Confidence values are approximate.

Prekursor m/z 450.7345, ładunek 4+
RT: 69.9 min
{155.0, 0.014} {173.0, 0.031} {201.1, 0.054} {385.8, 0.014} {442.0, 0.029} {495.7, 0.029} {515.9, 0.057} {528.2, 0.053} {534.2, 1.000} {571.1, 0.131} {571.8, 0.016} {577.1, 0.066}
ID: AEN[Deamidated]GFHLPSKEEILSK [65%]
Peak identities: y14^3 = 534.2; y15-H2O^3 = 571.1; y15^3 = 577.1; y9^2 = 515.9; b2 = 201.1; a2 = 173.0; y13^3 = 495.7

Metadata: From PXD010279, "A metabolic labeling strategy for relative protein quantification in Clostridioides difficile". The sample analysed here came from Clostridioides difficile 630. Conditions of this sample: strain: 630Δerm; material: cells; extract: cytosolic protein fraction; medium: brain heart infusion (BHI) complex medium; time: late exponential phase; internal standard: 15N-labelled cells grown on 15N-CDCM. Proteolysis: trypsin. The spectra come from LTQ Orbitrap Velos, and fragmentation was by CID. Fragments were measured at unit resolution, so match them within 0.5 m/z.